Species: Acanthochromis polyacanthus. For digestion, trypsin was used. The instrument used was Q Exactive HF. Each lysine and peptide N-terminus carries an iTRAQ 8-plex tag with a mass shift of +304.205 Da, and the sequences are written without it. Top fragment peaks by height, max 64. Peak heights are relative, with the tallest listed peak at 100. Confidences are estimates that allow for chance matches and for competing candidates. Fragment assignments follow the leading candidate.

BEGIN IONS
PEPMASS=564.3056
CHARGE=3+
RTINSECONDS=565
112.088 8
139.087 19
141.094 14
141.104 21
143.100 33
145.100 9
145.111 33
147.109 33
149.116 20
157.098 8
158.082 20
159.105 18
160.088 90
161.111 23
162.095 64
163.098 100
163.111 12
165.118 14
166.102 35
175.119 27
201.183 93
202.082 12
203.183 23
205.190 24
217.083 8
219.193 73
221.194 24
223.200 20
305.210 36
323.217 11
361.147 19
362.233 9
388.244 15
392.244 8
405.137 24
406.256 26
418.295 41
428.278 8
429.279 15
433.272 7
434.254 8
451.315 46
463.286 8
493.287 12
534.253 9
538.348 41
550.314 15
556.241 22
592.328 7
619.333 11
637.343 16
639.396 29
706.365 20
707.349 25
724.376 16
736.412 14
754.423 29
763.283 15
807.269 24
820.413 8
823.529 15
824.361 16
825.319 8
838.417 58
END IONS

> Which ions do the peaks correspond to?
451.32 y1 +K; 538.35 y2 +S; 639.40 y3 +T; 754.42 y4 +D; 406.26 b1 +T; 493.29 b2 +S; 550.31 b3 +G; 637.34 b4 +S; 724.38 b5 +S; 838.42 b6 +N; 736.41 y4-H2O; 619.33 b4-H2O; 706.37 b5-H2O; 820.41 b6-H2O; 305.21 cleaved tag

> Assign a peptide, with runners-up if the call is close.
TSGSSNVDTSK
Confidence: secure

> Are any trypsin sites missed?
No missed sites.

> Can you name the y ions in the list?
y1, y2, y3 and y4.

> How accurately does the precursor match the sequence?
Error in ppm: -2.7 (calculated m/z 564.3071).